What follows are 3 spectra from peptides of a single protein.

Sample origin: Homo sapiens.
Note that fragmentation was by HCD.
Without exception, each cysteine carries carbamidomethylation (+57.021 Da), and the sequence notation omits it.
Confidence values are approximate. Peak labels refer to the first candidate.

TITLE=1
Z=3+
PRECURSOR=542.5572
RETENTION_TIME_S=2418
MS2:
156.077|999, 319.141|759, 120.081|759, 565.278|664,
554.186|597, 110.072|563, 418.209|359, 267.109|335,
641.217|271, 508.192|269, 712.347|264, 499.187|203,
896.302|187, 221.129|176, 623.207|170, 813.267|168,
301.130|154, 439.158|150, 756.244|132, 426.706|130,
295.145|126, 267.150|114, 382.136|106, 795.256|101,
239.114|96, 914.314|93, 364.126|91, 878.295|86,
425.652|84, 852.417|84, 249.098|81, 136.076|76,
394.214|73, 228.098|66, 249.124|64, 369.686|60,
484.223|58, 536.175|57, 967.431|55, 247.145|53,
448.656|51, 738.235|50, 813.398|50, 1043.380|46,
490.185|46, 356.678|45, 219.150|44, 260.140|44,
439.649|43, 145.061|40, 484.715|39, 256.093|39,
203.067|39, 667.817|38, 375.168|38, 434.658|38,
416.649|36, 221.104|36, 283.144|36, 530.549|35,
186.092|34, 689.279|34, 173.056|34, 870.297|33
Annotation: 156.077 -> y1 +H | 319.141 -> y2 +Y | 418.209 -> y3 +V | 565.278 -> y4 +F | 283.144 -> y4(2+) | 712.347 -> y5 +F | 356.678 -> y5(2+) | 813.398 -> y6 +T | 267.109 -> b2 +HE | 382.136 -> b3 +D | 439.158 -> b4 +G | 554.186 -> b5 +D | 641.217 -> b6 +S | 756.244 -> b7 +N(+0.98) | 813.267 -> b8 +G | 914.314 -> b9 +T | 301.130 -> y2-18 | 426.706 -> y7-18(2+) | 967.431 -> y8-18 | 484.223 -> y8-18(2+) | 484.715 -> y8-17(2+) | 249.098 -> b2-18 | 364.126 -> b3-18 | 536.175 -> b5-18 | 623.207 -> b6-18 | 738.235 -> b7-18 | 795.256 -> b8-18 | 896.302 -> b9-18 | 448.656 -> b9-18(2+) | 1043.380 -> b10-18 | 239.114 -> a2 | 145.061 -> DG-28 internal | 173.056 -> DG internal | 203.067 -> DS internal | 219.150 -> FV-28 internal | 221.129 -> TF-28 internal | 247.145 -> FV internal | 249.124 -> TF internal | 267.150 -> FF-28 internal | 295.145 -> FF internal | 394.214 -> FFV internal | 110.072 -> imm(H) | 120.081 -> imm(F) | 136.076 -> imm(Y)
Interpretation: HEDGDSN(+0.98)GTFFVYH, firm

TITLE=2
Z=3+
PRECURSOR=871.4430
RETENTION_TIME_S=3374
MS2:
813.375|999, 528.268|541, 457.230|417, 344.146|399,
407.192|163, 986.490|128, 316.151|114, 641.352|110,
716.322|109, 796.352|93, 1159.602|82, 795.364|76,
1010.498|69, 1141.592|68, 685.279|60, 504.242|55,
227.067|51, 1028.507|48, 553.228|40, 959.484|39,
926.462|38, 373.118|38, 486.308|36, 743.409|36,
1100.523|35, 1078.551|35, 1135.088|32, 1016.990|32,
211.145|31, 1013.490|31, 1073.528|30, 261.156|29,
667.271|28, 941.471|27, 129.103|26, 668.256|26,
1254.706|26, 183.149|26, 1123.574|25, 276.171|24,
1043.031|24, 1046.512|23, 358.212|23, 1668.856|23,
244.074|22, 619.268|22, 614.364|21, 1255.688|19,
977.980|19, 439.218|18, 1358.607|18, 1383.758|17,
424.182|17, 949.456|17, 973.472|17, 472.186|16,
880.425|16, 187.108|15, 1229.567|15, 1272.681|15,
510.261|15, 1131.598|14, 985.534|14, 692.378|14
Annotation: 261.156 -> y2 +NK | 504.242 -> y4 +NE | 619.268 -> y5 +D | 716.322 -> y6 +P | 813.375 -> y7 +P | 407.192 -> y7(2+) | 926.462 -> y8 +L | 1013.490 -> y9 +S | 1100.523 -> y10 +S | 1229.567 -> y11 +E | 1358.607 -> y12 +E | 986.490 -> y17(2+) | 1043.031 -> y18(2+) +L | 1078.551 -> y19(2+) +A | 1135.088 -> y20(2+) +L | 344.146 -> b3 +(+42.01)-SDV | 457.230 -> b4 +L | 528.268 -> b5 +A | 641.352 -> b6 +L | 1254.706 -> b11 | 1383.758 -> b12 +E | 692.378 -> b12(2+) | 129.103 -> y1-18 | 795.364 -> y7-18 | 796.352 -> y7-17 | 977.980 -> y17-17(2+) | 227.067 -> b2-18 | 439.218 -> b4-18 | 510.261 -> b5-18 | 1668.856 -> b15-18 | 316.151 -> a3 | 183.149 -> LP-28 internal | 211.145 -> LP internal | 276.171 -> FK internal | 358.212 -> PIF internal | 424.182 -> PPDN internal | 486.308 -> PIFK internal | 553.228 -> PPDNE internal | 614.364 -> PIFKQ internal | 667.271 -> PPDNEN internal | 743.409 -> PIFKQE internal
Interpretation: (+42.01)-SDVLALPIFKQEESSLPPDNENK, firm

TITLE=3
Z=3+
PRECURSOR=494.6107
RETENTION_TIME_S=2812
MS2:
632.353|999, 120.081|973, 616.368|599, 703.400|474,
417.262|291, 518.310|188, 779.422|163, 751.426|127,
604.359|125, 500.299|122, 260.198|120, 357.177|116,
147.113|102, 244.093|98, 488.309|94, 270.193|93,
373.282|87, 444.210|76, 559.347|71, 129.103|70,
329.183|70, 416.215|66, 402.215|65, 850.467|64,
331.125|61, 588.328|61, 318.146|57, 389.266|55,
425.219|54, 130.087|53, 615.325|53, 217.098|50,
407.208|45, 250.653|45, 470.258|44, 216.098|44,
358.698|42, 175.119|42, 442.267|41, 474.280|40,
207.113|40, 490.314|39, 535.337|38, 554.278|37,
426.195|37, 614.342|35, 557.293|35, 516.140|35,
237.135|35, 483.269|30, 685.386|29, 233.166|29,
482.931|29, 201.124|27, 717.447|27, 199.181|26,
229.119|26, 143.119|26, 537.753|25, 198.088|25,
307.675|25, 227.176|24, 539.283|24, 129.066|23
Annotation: 147.113 -> y1 +K | 260.198 -> y2 +L | 373.282 -> y3 +L | 488.309 -> y4 +D | 559.347 -> y5 +A | 616.368 -> y6 +G | 703.400 -> y7 +S | 850.467 -> y8 +F | 270.193 -> b2 +RL | 417.262 -> b3 +F | 518.310 -> b4 +T | 632.353 -> b5 +N | 779.422 -> b6 +F | 129.103 -> y1-18 | 130.087 -> y1-17 | 685.386 -> y7-18 | 500.299 -> b4-18 | 250.653 -> b4-18(2+) | 614.342 -> b5-18 | 615.325 -> b5-17 | 307.675 -> b5-18(2+) | 425.219 -> b7-17(2+) | 389.266 -> a3 | 490.314 -> a4 | 604.359 -> a5 | 751.426 -> a6 | 129.066 -> GA internal | 198.088 -> TN-18 internal | 199.181 -> LL-28 internal | 201.124 -> DL-28 internal | 216.098 -> TN internal | 227.176 -> LL internal | 229.119 -> DL internal | 244.093 -> GAD internal | 331.125 -> SGAD internal | 357.177 -> GADL internal | 120.081 -> imm(F)
Interpretation: RLFTNFSGADLLK, firm

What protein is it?
Alpha-globin transcription factor CP2 (TFCP2, Q12800).

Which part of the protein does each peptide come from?
SDVLALPIFKQEESSLPPDNENK (41-63), RLFTNFSGADLLK (347-359), HEDGDSNGTFFVYH (415-428).

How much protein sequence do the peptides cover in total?
50 of 502 residues, which is 10%.